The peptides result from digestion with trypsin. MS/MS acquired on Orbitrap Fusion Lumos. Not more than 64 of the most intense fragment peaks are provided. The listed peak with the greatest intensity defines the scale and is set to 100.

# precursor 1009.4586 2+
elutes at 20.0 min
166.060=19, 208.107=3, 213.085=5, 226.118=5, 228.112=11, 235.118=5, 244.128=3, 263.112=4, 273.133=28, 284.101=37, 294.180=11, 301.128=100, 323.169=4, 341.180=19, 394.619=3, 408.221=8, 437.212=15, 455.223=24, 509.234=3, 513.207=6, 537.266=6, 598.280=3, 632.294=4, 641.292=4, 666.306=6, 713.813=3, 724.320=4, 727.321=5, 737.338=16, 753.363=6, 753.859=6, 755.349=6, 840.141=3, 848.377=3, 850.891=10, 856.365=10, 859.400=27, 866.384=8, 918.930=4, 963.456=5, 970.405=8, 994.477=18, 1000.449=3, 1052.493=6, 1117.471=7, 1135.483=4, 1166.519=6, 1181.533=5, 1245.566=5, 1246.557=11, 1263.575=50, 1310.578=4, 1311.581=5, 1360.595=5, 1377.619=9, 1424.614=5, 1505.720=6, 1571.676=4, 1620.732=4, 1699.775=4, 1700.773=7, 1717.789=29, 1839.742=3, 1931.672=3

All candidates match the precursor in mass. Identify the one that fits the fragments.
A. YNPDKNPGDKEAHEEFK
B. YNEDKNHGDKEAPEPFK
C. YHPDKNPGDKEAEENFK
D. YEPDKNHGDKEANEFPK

Pick C, YHPDKNPGDKEAEENFK. Matched b and y ions: 1 for A, 1 for B, 20 for C and 0 for D.

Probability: 99%
Labelled peaks:
- 213.085: internal PD
- 235.118: internal HP
- 244.128: internal DK
- 273.133: a2
- 294.180: y2
- 301.128: b2
- 341.180: internal PDK
- 408.221: y3
- 455.223: internal PDKN
- 513.207: b4
- 537.266: y4
- 598.280: internal PGDKEA
- 632.294: y11++
- 641.292: b5
- 666.306: y5
- 737.338: y6
- 753.363: y13++
- 753.859: y13++ 13C
- 755.349: b6
- 848.377: y7-H2O
- 850.891: y15-NH3++
- 859.400: y15++
- 866.384: y7
- 918.930: y16-H2O++
- 994.477: y8
- 1000.449: precursor-H2O++
- 1166.519: y10
- 1245.566: y11-H2O
- 1246.557: y11-NH3
- 1263.575: y11
- 1360.595: y12-NH3
- 1377.619: y12
- 1505.720: y13
- 1620.732: y14
- 1699.775: y15-H2O
- 1700.773: y15-NH3
- 1717.789: y15